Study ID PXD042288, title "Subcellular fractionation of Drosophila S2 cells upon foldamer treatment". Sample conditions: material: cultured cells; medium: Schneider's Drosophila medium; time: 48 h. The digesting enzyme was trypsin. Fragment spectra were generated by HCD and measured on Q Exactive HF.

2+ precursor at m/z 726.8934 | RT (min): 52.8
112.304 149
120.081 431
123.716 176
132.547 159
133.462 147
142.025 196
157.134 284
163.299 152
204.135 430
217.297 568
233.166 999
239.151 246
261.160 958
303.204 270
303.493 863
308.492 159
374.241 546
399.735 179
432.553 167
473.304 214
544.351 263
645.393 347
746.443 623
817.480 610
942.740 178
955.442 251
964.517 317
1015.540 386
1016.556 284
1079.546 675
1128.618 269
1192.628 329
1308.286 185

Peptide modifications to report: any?
Yes (oxidation on M5).

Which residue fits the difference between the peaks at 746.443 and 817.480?
The gap amounts to 71.037; the matching residue is alanine (A) at residue mass 71.037.

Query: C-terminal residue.
It is lysine (K).

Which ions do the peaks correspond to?
* 204.135 = y2
* 303.204 = y3
* 473.304 = y5
* 544.351 = y6
* 645.393 = y7
* 746.443 = y8
* 817.480 = y9
* 964.517 = y10
* 1192.628 = y12
* 261.160 = b2
* 374.241 = b3
* 1079.546 = b10
* 1015.540 = y11-CH4SO
* 233.166 = a2
* 120.081 = imm F

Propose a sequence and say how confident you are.
FLLDM(ox)ATTAVAVGK
Reliability: 99%
Not ruled out: none found